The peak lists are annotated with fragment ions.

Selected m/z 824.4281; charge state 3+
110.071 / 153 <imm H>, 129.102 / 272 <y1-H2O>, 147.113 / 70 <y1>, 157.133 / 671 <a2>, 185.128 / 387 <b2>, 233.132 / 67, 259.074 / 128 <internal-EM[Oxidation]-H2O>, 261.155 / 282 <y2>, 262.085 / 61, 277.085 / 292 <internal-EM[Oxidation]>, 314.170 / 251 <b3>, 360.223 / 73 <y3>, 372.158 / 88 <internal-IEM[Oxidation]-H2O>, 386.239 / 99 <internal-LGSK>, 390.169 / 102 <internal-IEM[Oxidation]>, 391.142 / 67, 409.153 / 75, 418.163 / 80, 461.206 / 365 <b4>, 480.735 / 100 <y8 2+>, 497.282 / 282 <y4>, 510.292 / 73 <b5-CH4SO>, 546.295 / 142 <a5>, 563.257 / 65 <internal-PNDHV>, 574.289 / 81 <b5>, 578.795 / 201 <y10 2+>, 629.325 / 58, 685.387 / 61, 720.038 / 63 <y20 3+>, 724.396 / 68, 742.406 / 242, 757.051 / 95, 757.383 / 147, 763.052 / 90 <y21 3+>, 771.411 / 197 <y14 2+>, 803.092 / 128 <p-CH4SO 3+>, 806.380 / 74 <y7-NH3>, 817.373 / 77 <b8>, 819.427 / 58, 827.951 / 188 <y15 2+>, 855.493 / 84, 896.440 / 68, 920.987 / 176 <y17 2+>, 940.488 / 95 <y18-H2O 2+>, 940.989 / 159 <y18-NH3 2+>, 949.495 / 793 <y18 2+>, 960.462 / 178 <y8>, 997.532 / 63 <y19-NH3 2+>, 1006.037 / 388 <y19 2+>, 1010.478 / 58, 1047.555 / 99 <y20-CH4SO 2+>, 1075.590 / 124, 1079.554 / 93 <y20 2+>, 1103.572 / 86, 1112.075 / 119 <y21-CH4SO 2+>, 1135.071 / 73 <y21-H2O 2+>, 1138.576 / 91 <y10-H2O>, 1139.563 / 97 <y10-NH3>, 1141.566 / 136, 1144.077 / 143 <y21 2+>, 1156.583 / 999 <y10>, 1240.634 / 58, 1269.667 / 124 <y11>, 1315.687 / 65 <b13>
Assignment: AIEM[Oxidation]LGGELGSKIPVHPNDHVNK [almost certain, 99%]
Modified residues: oxidation on M4; Formula: C107H175N31O34S; Calculated monoisotopic mass: 2470.2638 Da; Protein: Fumarate hydratase, mitochondrial (FH, P07954); Protein positions: 161-183

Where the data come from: Sample from Homo sapiens. Sample details: material: right atrium biopsy; clinical group: mitral valve regurgitation; fraction: 9. Digestion protease: trypsin. Mass spectrometer: Q Exactive. Fragmentation method: HCD.